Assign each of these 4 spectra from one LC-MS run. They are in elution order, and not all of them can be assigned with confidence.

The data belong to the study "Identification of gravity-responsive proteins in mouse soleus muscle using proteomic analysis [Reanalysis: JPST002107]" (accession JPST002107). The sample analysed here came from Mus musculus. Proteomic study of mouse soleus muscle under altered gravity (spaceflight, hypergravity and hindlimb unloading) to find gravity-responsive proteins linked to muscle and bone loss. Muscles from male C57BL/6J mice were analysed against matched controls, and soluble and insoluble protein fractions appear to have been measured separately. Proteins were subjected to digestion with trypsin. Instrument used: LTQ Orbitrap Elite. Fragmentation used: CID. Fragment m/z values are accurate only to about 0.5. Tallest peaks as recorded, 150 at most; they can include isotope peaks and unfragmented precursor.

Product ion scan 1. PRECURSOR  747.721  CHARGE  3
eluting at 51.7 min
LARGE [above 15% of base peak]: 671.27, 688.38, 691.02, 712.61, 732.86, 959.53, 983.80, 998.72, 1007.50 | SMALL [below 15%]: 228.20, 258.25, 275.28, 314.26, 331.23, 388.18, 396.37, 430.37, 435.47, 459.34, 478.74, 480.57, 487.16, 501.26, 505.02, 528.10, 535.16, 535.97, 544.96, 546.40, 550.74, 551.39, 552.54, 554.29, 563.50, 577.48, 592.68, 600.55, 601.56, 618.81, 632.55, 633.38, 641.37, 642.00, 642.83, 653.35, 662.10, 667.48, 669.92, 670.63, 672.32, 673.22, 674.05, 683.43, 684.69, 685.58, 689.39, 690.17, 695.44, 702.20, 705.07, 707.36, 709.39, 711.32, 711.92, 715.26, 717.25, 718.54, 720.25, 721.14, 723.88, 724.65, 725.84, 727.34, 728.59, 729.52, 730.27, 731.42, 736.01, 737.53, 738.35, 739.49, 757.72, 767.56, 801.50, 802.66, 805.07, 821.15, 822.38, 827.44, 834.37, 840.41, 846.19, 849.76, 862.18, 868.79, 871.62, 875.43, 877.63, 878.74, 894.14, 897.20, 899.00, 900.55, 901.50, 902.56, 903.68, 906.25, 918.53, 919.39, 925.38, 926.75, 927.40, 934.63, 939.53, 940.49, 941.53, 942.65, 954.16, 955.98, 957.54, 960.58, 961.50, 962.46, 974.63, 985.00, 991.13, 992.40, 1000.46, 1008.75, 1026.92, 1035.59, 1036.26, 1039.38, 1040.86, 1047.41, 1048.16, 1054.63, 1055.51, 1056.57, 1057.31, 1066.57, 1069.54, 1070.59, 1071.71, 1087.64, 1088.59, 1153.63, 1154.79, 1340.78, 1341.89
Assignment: AVC(cam)VLK(cm)GDGPVQGTIHFEQK
Chance of being right: 0.40
Could also be: something unlisted - 0.60
Fragment annotation:
275.28,y2
331.23,b3
430.37,b4
551.39,y4
552.54,y4 M+1
671.27,y12++
688.38,y5
689.39,y5 M+1
691.02,y18+++
728.59,y13++
801.50,y6
802.66,y6 M+1
846.19,b16++
849.76,y15++
902.56,y7
903.68,y7 M+1
955.98,y17++
959.53,y8
960.58,y8 M+1
983.80,b18++
1048.16,b19++
1055.51,b10
1087.64,y9
1088.59,y9 M+1
1340.78,y12
1341.89,y12 M+1

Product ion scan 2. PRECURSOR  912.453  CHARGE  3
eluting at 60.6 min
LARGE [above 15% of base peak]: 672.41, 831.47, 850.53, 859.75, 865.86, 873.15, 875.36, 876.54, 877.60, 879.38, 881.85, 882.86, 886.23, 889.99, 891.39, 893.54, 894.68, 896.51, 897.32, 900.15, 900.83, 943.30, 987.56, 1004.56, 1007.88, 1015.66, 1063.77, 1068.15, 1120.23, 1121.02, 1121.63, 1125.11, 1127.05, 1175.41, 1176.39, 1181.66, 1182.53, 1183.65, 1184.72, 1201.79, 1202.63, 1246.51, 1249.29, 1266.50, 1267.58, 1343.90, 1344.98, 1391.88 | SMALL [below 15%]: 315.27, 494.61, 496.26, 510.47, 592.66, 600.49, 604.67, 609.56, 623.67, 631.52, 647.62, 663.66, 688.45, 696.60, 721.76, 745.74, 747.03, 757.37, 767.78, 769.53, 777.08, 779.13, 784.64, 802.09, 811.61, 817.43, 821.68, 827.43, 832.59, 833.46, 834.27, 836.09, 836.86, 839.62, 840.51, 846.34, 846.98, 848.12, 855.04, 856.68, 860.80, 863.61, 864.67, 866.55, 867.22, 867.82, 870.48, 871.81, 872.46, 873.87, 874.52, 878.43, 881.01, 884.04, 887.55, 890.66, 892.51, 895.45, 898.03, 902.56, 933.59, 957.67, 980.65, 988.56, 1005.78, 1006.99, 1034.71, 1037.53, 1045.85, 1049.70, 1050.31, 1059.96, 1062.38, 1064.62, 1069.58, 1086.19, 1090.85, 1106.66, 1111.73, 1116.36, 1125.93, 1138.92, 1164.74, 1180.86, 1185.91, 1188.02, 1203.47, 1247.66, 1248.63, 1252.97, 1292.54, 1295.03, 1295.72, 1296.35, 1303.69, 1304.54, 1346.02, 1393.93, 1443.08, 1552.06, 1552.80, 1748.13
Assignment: VREVFGSGTAC(cam)QVC(cam)PVHQILYEGK with an M+1 precursor
Chance of being right: 0.90
Could also be: -
Mods: carbamidomethylation on C11 and carbamidomethylation on C14
Formula: C119H188N34O36S2
Calculated mass: 2733.3367 Da
Bond coverage: 17 of 23
Fragment annotation:
496.26,y4
631.52,b5
688.45,b6
696.60,b13++
757.37,b7-H2O
827.43,y22+++
850.53,y7
874.52,b16++
933.59,b9
980.65,y17++
987.56,y8
988.56,y8 M+1
1004.56,b10
1006.99,b18++
1063.77,b19++
1069.58,y9-NH3
1120.23,b20++
1164.74,b11
1183.65,y10
1184.72,y10 M+1
1201.79,b21++
1266.50,b22++
1292.54,b12
1552.80,y13-H2O

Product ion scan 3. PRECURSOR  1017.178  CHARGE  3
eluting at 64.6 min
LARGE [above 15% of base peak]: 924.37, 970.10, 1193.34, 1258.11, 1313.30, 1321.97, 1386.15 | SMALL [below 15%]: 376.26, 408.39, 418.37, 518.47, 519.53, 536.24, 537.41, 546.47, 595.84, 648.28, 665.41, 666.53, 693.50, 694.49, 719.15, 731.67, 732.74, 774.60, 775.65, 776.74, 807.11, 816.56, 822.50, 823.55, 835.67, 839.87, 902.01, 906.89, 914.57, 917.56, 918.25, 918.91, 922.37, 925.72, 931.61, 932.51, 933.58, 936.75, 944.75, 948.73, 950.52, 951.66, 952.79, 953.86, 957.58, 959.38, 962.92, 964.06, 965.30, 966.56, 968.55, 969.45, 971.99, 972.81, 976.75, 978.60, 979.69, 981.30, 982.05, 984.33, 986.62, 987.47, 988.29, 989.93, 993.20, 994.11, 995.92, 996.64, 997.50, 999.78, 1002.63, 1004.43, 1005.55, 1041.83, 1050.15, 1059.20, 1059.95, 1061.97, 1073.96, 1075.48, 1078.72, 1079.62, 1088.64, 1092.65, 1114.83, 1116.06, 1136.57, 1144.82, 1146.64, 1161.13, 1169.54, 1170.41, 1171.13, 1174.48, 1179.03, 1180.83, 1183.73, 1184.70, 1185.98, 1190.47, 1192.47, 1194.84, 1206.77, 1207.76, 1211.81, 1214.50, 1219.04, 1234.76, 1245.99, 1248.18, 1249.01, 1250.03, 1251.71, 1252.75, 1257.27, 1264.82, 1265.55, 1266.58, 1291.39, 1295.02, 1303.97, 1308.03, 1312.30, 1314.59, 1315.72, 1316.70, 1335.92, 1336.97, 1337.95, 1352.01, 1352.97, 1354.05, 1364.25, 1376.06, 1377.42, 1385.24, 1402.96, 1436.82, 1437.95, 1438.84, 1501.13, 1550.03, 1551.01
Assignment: AAHKQEPGLGFSFELTEQ(deam)QKEFQATAR
Chance of being right: 0.25
Could also be: AAHKQEPGLGFSFELTEQQ(deam)KEFQATAR - 0.20; AAHKQEPGLGFSFELTEQQKEFQATAR with an M+1 precursor - 0.20; something unlisted - 0.35
Fragment annotation under the best match:
408.39,b4
536.24,b5
537.41,b5 M+1
665.41,b6
666.53,b6 M+1
693.50,y6
694.49,y6 M+1
822.50,y7
823.55,y7 M+1
924.37,y24+++
950.52,y8
951.66,y8 M+1
957.58,y16++
970.10,y25+++
1059.95,y18++
1078.72,y9
1079.62,y9 M+1
1136.57,b11
1193.34,y21++
1258.11,y22++
1321.97,y23++
1386.15,y24++

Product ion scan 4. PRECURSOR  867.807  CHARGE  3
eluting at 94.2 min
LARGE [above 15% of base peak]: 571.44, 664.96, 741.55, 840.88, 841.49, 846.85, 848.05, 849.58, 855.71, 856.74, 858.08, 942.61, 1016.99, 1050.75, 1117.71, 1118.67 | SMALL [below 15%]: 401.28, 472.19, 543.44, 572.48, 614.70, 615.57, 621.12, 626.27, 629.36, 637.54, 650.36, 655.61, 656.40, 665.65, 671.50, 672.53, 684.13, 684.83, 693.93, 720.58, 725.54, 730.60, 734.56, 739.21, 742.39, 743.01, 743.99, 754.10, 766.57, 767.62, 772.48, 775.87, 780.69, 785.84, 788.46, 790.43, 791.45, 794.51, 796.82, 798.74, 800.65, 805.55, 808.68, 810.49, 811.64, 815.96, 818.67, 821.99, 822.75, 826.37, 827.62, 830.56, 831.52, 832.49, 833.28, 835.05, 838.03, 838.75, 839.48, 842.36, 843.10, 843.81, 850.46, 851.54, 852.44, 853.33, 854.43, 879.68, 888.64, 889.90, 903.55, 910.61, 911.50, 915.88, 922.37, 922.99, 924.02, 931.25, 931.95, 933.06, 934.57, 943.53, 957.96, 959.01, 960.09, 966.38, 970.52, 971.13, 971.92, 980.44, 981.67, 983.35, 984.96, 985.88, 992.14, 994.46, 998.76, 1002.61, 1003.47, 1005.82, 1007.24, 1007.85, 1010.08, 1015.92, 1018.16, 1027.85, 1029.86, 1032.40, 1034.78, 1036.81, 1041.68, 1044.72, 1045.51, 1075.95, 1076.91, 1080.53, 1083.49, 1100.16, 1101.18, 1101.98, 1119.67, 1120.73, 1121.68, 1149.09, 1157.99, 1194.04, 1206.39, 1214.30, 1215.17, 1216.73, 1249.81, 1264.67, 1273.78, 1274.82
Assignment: TGVK(cam)DLTAVSNNAGVDNFGLGLLLR
Chance of being right: 0.30
Could also be: (cam)-TGVKDLTAVSNNAGVDNFGLGLLLR - 0.25; TGVKD(cam)LTAVSNNAGVDNFGLGLLLR - 0.15; something unlisted - 0.30
These differ only in where the modification sits.
Fragment annotation under the best match:
571.44,y5
572.48,y5 M+1
664.96,b13++
671.50,b6
741.55,y7
742.39,y7 M+1
743.01,b15++
772.48,b7
888.64,y8
942.61,b9
943.53,b9 M+1
1002.61,y9
1003.47,y9 M+1
1080.53,y21++
1117.71,y10
1118.67,y10 M+1
1157.99,b23++
1216.73,y11
1273.78,y12
1274.82,y12 M+1